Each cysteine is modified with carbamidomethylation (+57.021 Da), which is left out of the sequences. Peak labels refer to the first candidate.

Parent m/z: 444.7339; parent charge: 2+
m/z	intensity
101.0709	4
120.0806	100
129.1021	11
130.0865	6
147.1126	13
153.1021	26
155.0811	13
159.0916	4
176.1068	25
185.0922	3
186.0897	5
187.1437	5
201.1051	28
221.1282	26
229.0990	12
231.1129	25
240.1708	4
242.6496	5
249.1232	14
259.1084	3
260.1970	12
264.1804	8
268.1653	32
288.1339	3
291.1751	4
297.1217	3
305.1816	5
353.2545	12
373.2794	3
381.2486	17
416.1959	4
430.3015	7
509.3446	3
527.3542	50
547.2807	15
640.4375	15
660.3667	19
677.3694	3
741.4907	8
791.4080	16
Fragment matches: 101.0709 = imm. Q, 129.1021 = y1-H2O, 130.0865 = y1-NH3, 147.1126 = y1, 201.1051 = a2, 229.0990 = b2, 305.1816 = y3, 547.2807 = y6, 660.3667 = y7, 791.4080 = y8
Matches:
  PMLGGQSAK - 0.99
Calculated mass: 887.4535 Da
Precursor mass error: -0.3 ppm
Bond coverage: 5 of 8
Protein match: Cytochrome c, class IC 1 (Rmet_0987, Q1LPQ3)
Residues: 55-63
Species: Cupriavidus metallidurans
Precursor neutral mass: 887.453 Da
Specificity: one end was not made by the enzyme
Residues whose order the peaks leave open: G4-Q6, S7-A8

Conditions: Taxon: Cupriavidus metallidurans CH34. Experimental condition: medium: Tris-buffered mineral salt medium with sodium gluconate. Proteolytic enzyme: trypsin. Spectra from Orbitrap Exploris 480, fragmentation method HCD.